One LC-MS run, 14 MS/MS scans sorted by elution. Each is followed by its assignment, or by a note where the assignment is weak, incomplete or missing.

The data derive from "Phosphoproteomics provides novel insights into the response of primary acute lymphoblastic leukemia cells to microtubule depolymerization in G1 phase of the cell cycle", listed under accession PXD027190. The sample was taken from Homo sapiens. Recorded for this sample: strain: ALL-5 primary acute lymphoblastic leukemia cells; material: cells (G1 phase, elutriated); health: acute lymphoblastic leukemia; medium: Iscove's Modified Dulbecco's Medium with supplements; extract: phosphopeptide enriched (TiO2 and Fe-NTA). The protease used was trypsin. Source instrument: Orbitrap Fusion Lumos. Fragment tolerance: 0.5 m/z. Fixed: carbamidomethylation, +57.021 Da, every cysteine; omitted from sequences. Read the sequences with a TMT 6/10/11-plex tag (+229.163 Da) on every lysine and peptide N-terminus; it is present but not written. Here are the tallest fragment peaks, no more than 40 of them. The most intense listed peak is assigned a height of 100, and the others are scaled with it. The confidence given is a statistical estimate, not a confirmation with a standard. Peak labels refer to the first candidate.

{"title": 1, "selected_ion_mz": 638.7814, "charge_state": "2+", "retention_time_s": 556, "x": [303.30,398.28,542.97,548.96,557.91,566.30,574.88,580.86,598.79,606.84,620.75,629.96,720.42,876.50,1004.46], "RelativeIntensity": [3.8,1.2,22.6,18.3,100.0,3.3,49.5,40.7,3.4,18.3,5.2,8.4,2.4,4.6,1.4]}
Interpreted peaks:
629.96: precursor-H2O^2+
876.50: b7-H3PO4
303.30: y2
720.42: b5
1004.46: b8-H3PO4
398.28: b2-NH3
Rank 1: ANM(ox)ASSS(ph)QR (confidence 0.50) or ANM(ox)ASS(ph)SQR (confidence 0.35) or none of these (confidence 0.15)
The fragments leave the site open.
Taxon: Homo sapiens

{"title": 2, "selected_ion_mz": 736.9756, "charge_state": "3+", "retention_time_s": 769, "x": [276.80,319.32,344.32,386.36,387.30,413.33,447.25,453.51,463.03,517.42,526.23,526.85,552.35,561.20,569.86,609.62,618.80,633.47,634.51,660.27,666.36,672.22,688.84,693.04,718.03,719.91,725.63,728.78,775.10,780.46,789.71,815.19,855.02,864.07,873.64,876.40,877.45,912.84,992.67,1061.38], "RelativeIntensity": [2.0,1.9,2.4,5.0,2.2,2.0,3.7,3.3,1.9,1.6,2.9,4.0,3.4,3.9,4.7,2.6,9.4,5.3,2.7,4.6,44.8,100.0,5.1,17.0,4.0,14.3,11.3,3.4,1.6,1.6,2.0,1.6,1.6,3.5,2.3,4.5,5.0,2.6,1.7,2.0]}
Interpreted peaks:
633.47: y6
386.36: b1
876.40: y8
561.20: b8-H3PO4^2+
447.25: y4
552.35: b3-H3PO4
634.51: y6 isotope
Rank 1: RPS(ph)GSEQS(ph)DNESVQSGR (confidence 0.55) or RPS(ph)GS(ph)EQSDNESVQSGR (confidence 0.25) or RPSGS(ph)EQS(ph)DNESVQSGR (confidence 0.15)
The fragments leave the site open.
Taxon: Homo sapiens

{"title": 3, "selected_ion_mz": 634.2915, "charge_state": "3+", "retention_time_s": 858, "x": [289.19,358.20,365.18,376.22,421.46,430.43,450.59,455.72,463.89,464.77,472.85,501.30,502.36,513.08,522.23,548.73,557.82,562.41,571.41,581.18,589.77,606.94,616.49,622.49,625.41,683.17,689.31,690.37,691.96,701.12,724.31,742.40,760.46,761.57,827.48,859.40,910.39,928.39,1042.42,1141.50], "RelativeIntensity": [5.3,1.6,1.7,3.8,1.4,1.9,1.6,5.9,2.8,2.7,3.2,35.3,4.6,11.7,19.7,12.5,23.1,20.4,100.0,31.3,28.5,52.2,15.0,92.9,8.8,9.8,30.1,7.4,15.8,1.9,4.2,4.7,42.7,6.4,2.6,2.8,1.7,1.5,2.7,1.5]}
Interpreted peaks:
571.41: b9^2+
606.94: b10^2+
760.46: y7
501.30: y4
689.31: y6
557.82: b10-H3PO4^2+
562.41: b9-H2O^2+
691.96: b12-H2O^2+
513.08: b8-H2O^2+
690.37: y6 isotope
761.57: y7 isotope
289.19: y2
742.40: y7-H2O
502.36: y4 isotope
472.85: b8-H3PO4^2+
859.40: y8
1042.42: b8
827.48: b6
1141.50: b9
Rank 1: QSSGS(ph)ATNVASTPDNR (confidence 0.35) or QS(ph)SGSATNVASTPDNR (confidence 0.35) or QSS(ph)GSATNVASTPDNR (confidence 0.30)
The fragments leave the site open.
Taxon: Homo sapiens

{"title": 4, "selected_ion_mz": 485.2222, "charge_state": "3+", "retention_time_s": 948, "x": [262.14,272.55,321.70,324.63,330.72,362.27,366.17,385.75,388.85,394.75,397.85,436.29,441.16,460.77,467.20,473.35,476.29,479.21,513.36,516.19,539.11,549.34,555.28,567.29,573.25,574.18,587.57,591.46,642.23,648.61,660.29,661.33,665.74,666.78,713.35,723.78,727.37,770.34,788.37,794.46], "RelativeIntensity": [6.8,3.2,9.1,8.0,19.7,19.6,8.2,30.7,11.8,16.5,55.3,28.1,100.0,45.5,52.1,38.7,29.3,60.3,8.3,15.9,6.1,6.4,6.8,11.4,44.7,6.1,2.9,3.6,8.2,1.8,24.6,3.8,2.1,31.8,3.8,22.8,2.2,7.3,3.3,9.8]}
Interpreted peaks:
441.16: b7^2+
397.85: b6^2+
460.77: b8-H2O^2+
573.25: y5
660.29: y6
330.72: y6^2+
362.27: b5^2+
394.75: y8^2+
516.19: y4
388.85: b6-H2O^2+
567.29: b3
794.46: b6
321.70: y6-H2O^2+
513.36: b9^2+
366.17: y7^2+
642.23: y6-H2O
770.34: y8-H2O
262.14: y2
555.28: y5-H2O
549.34: b3-H2O
574.18: y5 isotope
661.33: y6 isotope
713.35: y7-H2O
591.46: b11-H3PO4^2+
788.37: y8
Rank 1: SYSVGASGSS(ph)SR (confidence 0.65) or SYSVGASGSSS(ph)R (confidence 0.20) or SYSVGASGS(ph)SSR (confidence 0.10)
The fragments leave the site open.
Taxon: Homo sapiens

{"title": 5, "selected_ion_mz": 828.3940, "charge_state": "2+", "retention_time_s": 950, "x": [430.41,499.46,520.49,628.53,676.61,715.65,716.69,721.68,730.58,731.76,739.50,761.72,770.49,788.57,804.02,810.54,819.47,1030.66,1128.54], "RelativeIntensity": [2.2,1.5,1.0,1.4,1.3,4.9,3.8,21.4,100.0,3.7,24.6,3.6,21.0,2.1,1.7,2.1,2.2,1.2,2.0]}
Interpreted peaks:
715.65: b5-H3PO4
819.47: precursor-H2O^2+
430.41: b2
1128.54: y8-H3PO4
499.46: b3-H3PO4
628.53: b4-H3PO4
676.61: y4
520.49: y3
Rank 1: SIS(ph)ESS(ph)RSGK (confidence 0.45) or SIS(ph)ES(ph)SRSGK (confidence 0.15) or SISES(ph)S(ph)RSGK (confidence 0.15) or none of these (confidence 0.25)
The fragments leave the site open.

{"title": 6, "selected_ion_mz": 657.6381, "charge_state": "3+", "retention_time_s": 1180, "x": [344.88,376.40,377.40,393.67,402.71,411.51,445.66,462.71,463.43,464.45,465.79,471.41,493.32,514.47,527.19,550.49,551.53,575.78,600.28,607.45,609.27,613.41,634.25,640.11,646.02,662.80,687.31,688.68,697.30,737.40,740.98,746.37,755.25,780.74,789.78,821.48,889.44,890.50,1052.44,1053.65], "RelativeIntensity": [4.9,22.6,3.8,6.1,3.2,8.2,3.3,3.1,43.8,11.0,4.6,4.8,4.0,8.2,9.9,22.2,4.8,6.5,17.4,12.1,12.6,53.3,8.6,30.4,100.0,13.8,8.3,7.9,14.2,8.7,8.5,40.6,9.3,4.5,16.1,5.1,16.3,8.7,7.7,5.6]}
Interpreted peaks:
463.43: y2
376.40: y1
550.49: y3 or y8-H3PO4^2+
600.28: b3
889.44: b6
662.80: b10-H3PO4^2+
464.45: y2 isotope
527.19: b7^2+
755.25: b11^2+
890.50: b6 isotope
687.31: b4
411.51: y6-H3PO4^2+
1052.44: b7
821.48: y6-H3PO4
471.41: b2
377.40: y1 isotope
402.71: y5^2+
Rank 1: QIESSDYDSS(ph)SSK (confidence 0.50) or QIESSDYDS(ph)SSSK (confidence 0.40) or QIESSDYDSSS(ph)SK (confidence 0.05)
The fragments leave the site open.
Taxon: Homo sapiens

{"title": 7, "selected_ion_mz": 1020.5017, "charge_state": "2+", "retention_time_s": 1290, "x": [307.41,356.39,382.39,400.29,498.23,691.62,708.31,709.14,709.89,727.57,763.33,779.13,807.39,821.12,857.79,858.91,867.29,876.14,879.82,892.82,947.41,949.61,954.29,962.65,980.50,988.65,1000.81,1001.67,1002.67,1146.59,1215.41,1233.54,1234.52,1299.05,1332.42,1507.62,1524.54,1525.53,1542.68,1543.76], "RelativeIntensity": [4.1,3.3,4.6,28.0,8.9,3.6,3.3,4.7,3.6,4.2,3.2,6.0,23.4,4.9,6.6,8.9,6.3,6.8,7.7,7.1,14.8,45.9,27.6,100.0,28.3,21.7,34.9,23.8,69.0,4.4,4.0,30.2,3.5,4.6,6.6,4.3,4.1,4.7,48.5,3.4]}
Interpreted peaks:
1542.68: y14
1233.54: y11
400.29: b2-H3PO4
807.39: b5
498.23: b2
1146.59: y10
1507.62: b11
1215.41: y11-H2O
1234.52: y11 isotope
1543.76: y14 isotope
708.31: b4
Rank 1: TS(ph)PLVSQNNEQGSTLR (confidence 0.90)
Mods: phosphorylation on S2 | Precursor error: +0.0 ppm | Bond coverage: 5 of 15 | Taxon: Homo sapiens | Residues whose order the peaks leave open: T1-S2, P3-L4, Q7-Q11, G12-R16

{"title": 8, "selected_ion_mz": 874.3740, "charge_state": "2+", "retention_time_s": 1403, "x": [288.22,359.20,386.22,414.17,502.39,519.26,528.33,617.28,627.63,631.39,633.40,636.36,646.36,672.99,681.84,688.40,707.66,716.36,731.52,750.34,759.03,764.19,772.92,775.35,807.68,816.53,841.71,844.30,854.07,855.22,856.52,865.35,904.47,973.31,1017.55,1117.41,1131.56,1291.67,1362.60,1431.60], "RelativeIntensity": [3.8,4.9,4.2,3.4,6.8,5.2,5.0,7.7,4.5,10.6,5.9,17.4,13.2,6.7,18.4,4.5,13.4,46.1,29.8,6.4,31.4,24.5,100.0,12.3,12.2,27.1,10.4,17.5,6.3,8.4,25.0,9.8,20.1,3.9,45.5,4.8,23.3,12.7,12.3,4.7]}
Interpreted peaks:
1017.55: b8
1131.56: b9
904.47: b7
844.30: y7
1291.67: b10
1362.60: b11
775.35: b6
631.39: b4
865.35: precursor-H2O^2+
617.28: y5
502.39: b3
633.40: y6-H3PO4
519.26: y5-H3PO4
359.20: y4-H3PO4
1117.41: y10
1431.60: b12-H2O
688.40: b5
386.22: y3
973.31: y8
288.22: y3-H3PO4
Rank 1: GSQEGSELNCASLS(ph) (confidence 0.55) or GSQEGSELNCAS(ph)LS (confidence 0.45)
The fragments leave the site open.
Taxon: Homo sapiens

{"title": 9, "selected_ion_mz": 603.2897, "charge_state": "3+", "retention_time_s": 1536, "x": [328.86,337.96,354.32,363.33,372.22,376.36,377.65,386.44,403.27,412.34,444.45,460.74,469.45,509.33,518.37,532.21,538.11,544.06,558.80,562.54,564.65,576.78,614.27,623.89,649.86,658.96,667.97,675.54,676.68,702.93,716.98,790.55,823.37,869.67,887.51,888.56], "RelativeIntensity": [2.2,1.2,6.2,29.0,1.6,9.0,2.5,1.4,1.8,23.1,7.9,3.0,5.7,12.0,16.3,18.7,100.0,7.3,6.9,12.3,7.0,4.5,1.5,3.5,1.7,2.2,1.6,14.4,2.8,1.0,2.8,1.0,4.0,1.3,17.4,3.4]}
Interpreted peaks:
412.34: b6-H3PO4^2+
887.51: y5
518.37: b8-H3PO4^2+
675.54: y3
562.54: y2
376.36: y1
444.45: y5^2+
823.37: b6-H3PO4
623.89: b9^2+
888.56: y5 isotope
460.74: b7-H3PO4^2+
676.68: y3 isotope
716.98: b10^2+
377.65: b5^2+
328.86: b5-H3PO4^2+
Rank 1: S(ph)SRGGS(ph)PDLWK (confidence 0.55) or SS(ph)RGGS(ph)PDLWK (confidence 0.45)
The fragments leave the site open.
Taxon: Homo sapiens

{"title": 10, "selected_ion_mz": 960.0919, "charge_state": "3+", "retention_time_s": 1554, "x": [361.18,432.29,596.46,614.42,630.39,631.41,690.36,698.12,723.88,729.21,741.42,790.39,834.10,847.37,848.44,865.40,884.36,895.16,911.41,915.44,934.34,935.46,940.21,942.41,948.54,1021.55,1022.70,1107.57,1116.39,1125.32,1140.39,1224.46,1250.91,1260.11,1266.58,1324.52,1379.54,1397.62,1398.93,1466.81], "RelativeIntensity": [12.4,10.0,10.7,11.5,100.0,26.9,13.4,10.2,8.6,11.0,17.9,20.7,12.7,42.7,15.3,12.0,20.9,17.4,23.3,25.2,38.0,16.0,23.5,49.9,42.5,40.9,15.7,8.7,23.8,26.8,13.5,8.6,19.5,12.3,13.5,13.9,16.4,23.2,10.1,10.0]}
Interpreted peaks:
630.39: y6
847.37: y8
1021.55: y10
934.34: y9
631.41: y6 isotope
1125.32: b20^2+
1397.62: b11
790.39: y7
741.42: y15^2+
1379.54: b11-H2O
935.46: y9 isotope
1022.70: y10 isotope
848.44: y8 isotope
1324.52: b24^2+
1140.39: b8
1266.58: b10-H2O
361.18: y3
865.40: b15^2+
614.42: b4
596.46: b4-H2O
698.12: y14^2+
432.29: y4
1466.81: b12-H2O
1224.46: b22^2+
Rank 1: GTLLDS(ph)DEGSLSSGTQSSGCPTAEGR (confidence 0.90)
Mods: phosphorylation on S6 | Precursor error: +0.0 ppm | Bond coverage: 13 of 25 | Taxon: Homo sapiens | Residues whose order the peaks leave open: G1-L4, D5-E8, G9-L11, S13-T15, P21-T22, G25-R26

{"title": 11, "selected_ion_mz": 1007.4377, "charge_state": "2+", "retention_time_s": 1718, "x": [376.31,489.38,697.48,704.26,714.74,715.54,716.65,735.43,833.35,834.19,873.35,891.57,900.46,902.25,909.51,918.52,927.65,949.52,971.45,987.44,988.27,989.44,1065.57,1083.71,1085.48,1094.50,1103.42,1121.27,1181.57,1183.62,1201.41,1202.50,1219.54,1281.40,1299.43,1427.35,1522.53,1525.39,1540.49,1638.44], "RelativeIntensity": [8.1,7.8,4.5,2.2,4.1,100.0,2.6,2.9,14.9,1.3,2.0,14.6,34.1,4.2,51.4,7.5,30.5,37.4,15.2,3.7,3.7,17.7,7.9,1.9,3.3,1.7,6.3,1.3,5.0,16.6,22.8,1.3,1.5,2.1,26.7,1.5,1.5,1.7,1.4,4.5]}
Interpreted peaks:
715.54: y4
909.51: y6-H2O
927.65: y6
1299.43: b8
1201.41: b8-H3PO4
989.44: b6-H3PO4
833.35: b4
376.31: y1
489.38: y2
1181.57: y8
697.48: y4-H2O
902.25: b5-H2O
735.43: b4-H3PO4
716.65: y4 isotope
704.26: b3
1281.40: b8-H2O
1083.71: y8-H3PO4
834.19: b4 isotope
1202.50: b8-H3PO4 isotope
Rank 1: S(ph)CFESS(ph)PDPELK (confidence 0.95)
Mods: phosphorylation on S1 and phosphorylation on S6 | Precursor error: -0.0 ppm | Bond coverage: 6 of 11 | Taxon: Homo sapiens | Residues whose order the peaks leave open: S1-F3, S5-S6, P7-D8, P9-E10

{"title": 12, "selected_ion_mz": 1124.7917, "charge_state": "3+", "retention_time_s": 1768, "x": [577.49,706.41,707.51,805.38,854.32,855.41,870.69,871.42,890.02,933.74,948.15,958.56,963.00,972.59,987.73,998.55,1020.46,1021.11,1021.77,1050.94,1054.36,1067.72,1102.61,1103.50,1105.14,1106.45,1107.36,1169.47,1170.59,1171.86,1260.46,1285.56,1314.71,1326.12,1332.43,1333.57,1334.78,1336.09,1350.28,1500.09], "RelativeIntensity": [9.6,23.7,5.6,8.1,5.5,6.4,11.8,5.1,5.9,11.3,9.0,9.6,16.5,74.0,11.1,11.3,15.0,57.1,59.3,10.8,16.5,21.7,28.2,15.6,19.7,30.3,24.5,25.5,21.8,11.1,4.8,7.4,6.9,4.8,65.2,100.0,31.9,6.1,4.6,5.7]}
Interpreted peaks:
972.59: y14^2+
1332.43: b10
1021.11: y15^2+
1102.61: y16^2+
1169.47: b9
706.41: y4
1170.59: b9 isotope
933.74: y6
1171.86: b19-H3PO4^2+
577.49: y3
805.38: y5
1314.71: b10-H2O
1336.09: y21-H3PO4^2+
854.32: b6
871.42: y12^2+
1260.46: y19^2+
Rank 1: ESTGSYSDLYPDSDDS(ph)S(ph)EDQVENSK (confidence 0.40) or ESTGSYSDLYPDS(ph)DDSS(ph)EDQVENSK (confidence 0.25) or ESTGSYSDLYPDS(ph)DDS(ph)SEDQVENSK (confidence 0.20)
The fragments leave the site open.
Taxon: Homo sapiens

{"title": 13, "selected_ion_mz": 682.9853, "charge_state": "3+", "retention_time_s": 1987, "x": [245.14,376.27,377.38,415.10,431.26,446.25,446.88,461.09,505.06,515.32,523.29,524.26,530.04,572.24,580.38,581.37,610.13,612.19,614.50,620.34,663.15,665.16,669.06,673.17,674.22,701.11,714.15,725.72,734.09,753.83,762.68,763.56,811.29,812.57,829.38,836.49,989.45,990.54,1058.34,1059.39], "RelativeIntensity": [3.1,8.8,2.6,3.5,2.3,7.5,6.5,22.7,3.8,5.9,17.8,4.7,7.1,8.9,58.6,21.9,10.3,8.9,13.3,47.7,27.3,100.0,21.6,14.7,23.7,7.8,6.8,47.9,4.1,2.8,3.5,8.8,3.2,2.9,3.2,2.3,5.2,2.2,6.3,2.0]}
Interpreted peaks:
580.38: y3
725.72: b10-H2O^2+
581.37: y3 isotope
669.06: b9-H2O^2+
523.29: y2
610.13: y8^2+
376.27: y1
714.15: b11-H3PO4^2+
989.45: b6
524.26: y2 isotope
811.29: b5-H2O
829.38: b5
753.83: b11-H2O^2+
377.38: y1 isotope
836.49: b12^2+
990.54: b6 isotope
Rank 1: AYS(ph)PTCS(ph)PTLGFK (confidence 0.45) or AY(ph)SPTCS(ph)PTLGFK (confidence 0.45) or AYS(ph)PTCSPT(ph)LGFK (confidence 0.05)
The fragments leave the site open.
Taxon: Homo sapiens

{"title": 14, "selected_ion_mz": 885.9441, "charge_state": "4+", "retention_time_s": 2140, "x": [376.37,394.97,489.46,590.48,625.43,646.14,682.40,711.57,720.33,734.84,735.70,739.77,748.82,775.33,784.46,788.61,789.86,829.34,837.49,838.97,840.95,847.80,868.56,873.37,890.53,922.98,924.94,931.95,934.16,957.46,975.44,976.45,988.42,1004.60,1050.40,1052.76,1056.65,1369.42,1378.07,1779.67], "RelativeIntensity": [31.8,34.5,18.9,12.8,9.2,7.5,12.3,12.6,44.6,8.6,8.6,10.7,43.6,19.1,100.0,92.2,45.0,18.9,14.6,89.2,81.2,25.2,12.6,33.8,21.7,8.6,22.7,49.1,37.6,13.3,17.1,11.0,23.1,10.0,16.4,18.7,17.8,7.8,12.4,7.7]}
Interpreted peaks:
788.61: y5
931.95: y15^2+
789.86: y12^2+
394.97: y5^2+
376.37: y1
988.42: y16^2+
924.94: b16-H2O^2+ or b16-NH3^2+
489.46: y2
590.48: y3
1004.60: y7
625.43: b4-H2O
Rank 1: QVSVTNDGS(ph)QLGALVSPECGDLSEPTTLK (confidence 0.55) or QVS(ph)VTNDGSQLGALVSPECGDLSEPTTLK (confidence 0.15) or QVSVTNDGSQLGALVS(ph)PECGDLSEPTTLK (confidence 0.10) or none of these (confidence 0.20)
The fragments leave the site open.
Taxon: Homo sapiens